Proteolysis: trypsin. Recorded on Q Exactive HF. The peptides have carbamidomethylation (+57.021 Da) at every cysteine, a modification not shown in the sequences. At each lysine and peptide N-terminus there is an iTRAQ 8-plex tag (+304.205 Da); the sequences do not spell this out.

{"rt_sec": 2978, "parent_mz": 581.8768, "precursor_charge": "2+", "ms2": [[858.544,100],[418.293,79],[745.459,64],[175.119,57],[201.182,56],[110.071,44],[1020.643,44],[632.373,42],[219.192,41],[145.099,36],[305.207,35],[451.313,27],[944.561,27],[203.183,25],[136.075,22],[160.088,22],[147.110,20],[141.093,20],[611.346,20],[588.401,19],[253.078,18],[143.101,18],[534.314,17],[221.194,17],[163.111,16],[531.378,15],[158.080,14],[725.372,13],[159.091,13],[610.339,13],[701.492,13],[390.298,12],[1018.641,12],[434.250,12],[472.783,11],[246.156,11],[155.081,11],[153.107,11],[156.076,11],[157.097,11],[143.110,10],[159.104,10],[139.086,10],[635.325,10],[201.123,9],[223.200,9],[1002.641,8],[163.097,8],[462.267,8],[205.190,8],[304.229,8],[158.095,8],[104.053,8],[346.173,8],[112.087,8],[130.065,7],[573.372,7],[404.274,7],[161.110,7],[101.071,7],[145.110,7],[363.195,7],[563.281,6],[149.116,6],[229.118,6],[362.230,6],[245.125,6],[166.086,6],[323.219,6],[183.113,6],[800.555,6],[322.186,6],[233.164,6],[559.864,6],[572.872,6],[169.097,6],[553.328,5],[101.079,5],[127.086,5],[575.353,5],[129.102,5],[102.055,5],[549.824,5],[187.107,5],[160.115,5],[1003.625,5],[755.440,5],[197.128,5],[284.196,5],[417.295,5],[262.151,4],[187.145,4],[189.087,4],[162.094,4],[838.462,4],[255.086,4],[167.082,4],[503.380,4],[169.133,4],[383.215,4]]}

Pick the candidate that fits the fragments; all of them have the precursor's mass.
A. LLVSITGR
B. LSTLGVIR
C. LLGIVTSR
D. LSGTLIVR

Answer: C, LLGIVTSR.

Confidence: high
Ions assigned: {"b1": 418.293, "y7": 745.459, "y1": 175.119, "y6": 632.373, "b3": 588.401, "b2": 531.378, "b4": 701.492, "a1": 390.298, "y4": 462.267, "y1-NH3": 158.095, "y3-NH3": 346.173, "imm. R-NH3": 112.087, "p-NH3(2+)": 573.372, "y3": 363.195, "y2-NH3": 245.125, "b5": 800.555, "p-H2O(2+)": 572.872, "y5": 575.353, "int LGI": 284.196, "y2": 262.151, "a2": 503.380}